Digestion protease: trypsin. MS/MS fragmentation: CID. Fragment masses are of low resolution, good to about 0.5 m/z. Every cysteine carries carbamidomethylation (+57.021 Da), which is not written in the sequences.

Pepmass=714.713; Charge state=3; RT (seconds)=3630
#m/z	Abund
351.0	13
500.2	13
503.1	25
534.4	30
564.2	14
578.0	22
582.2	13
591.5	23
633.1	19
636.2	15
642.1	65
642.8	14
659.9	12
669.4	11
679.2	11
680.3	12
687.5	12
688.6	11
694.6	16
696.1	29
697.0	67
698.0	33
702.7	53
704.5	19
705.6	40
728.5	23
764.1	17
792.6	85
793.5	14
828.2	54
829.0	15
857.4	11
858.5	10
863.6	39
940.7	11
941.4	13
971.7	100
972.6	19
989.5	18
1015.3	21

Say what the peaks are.
534.4: y9 2+; 578.0: y10 2+ or b13-H2O 2+; 687.5: b8; 728.5: y13 2+; 764.1: y14 2+; 792.6: y15 2+; 828.2: y16 2+; 857.4: y7; 863.6: y17 2+; 971.7: y19 2+; 989.5: b20-H2O 2+; 1015.3: y20 2+

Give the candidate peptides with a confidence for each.
ISSEAAGASTISPLPHMFVVK
Match confidence: secure, 99%
Close rivals: n/a

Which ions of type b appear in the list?
b8.

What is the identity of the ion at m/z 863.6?
The ion at m/z 863.6 is y17 2+, corresponding to the last 17 residues (AAGASTISPLPHMFVVK), charge 2+.

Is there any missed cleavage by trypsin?
Missed sites: 0.

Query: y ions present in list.
y7, y9, y13, y14, y15, y16, y17, y19 and y20.